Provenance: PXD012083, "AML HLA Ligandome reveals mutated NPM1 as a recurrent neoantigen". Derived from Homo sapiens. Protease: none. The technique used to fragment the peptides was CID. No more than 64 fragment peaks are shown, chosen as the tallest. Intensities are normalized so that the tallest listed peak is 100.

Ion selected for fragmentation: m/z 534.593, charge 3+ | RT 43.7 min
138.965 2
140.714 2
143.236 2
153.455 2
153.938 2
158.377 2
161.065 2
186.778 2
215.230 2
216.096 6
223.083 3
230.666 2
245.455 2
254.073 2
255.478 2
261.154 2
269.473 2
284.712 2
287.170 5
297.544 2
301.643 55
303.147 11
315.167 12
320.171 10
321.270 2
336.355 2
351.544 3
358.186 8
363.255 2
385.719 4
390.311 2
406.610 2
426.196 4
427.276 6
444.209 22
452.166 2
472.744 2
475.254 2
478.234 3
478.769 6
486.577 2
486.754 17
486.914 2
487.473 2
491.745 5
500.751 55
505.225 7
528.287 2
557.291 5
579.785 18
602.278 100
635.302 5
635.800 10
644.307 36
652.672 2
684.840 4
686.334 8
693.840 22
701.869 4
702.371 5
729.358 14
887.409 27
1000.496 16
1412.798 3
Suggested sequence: SGAVEGKEELPDENK [almost certain, 99%]
Mods: none | Calculated monoisotopic mass: 1600.7580 Da | Share of listed intensity explained: 74% | Bonds covered: 8 of 14 | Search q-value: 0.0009 | From protein: Caveolae-associated protein 2 (CAVIN2, O95810) | Measured neutral mass: 1600.757 Da | Residues whose order the peaks leave open: S1-G2, G6-E9, D12-E13, N14-K15
Assignments: {"261.154": "y2", "505.225": "y4", "602.278": "y5", "301.643": "y5++", "358.186": "y6++", "579.785": "y10++", "644.307": "y11++", "693.840": "y12++", "729.358": "y13++", "486.577": "y13+++", "216.096": "b3", "315.167": "b4", "444.209": "b5", "887.409": "b9", "1000.496": "b10", "500.751": "b10++", "635.302": "y11-H2O++", "684.840": "y12-H2O++", "426.196": "b5-H2O", "491.745": "b10-H2O++", "287.170": "a4", "486.914": "y13+++ iso1"}